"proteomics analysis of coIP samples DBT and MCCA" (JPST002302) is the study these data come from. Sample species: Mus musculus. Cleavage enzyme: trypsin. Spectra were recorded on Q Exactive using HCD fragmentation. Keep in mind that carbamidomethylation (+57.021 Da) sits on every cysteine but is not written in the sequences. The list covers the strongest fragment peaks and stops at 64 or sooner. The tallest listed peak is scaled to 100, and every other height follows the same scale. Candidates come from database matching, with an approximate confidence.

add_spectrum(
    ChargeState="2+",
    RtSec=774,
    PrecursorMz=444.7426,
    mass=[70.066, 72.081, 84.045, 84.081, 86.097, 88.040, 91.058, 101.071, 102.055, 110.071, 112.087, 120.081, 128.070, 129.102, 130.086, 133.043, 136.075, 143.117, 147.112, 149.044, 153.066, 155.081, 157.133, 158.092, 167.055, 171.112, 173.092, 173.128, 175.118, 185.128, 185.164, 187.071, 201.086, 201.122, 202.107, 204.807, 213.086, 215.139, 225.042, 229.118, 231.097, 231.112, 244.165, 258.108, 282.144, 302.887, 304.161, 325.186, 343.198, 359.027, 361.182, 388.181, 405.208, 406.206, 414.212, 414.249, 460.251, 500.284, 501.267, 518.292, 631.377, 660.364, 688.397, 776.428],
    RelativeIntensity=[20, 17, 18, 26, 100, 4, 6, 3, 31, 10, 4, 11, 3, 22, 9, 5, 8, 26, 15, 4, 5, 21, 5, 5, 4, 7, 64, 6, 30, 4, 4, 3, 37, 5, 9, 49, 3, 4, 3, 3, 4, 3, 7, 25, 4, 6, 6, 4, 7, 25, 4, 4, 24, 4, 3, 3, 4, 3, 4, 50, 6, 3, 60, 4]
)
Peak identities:
y1 175.118
y2 304.161
y3 405.208
y4 518.292
y5 631.377
y6 688.397
b2 201.086
b3 258.108
y1-NH3 158.092
y3-NH3 388.181
y4-H2O 500.284
y4-NH3 501.267
a2 173.092
internal GI-CO 143.117
internal GI 171.112
internal EG 187.071
internal TE-H2O 213.086
internal LT 215.139
internal TE 231.097
imm. E-H2O 84.045
imm. L/I 86.097
imm. E 102.055
imm. R-NH3 112.087
Top hit: AEGILTER
Match probability: 0.99
Chemical formula: C37H65N11O14
Cleavages seen: 6 of 7
Protein match: Titin (Ttn, A2ASS6)
Residues: 26933-26940
Species: Mus musculus
Measured neutral mass: 887.471 Da